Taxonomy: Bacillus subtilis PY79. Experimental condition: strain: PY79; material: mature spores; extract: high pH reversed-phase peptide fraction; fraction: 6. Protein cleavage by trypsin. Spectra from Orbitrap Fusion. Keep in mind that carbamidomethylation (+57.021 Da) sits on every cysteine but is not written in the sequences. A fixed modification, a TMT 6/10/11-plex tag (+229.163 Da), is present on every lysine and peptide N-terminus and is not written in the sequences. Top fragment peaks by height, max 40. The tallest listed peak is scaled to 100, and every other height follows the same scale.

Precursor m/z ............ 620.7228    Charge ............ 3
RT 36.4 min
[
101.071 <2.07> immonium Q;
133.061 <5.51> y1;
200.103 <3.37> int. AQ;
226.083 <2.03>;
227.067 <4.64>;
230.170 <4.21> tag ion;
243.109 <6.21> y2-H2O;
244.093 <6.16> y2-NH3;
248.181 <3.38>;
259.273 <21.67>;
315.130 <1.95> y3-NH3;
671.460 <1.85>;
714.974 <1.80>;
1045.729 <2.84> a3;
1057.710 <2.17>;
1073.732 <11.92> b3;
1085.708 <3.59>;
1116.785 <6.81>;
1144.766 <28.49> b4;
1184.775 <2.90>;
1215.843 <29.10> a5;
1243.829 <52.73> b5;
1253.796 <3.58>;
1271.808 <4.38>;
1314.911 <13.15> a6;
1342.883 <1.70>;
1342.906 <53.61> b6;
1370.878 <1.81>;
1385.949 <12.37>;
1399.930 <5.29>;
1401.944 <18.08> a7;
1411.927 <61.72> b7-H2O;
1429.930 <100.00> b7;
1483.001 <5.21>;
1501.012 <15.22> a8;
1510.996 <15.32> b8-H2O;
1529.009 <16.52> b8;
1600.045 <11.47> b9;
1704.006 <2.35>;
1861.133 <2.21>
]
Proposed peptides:
1) KKEAVVSVAQN, probability 0.99
Calculated monoisotopic mass: 1859.1449 Da
Precursor mass error: +0.9 ppm
Explained intensity: 84%
Cleavages seen: 8 of 10
Species: Bacillus subtilis
Measured neutral mass: 1859.147 Da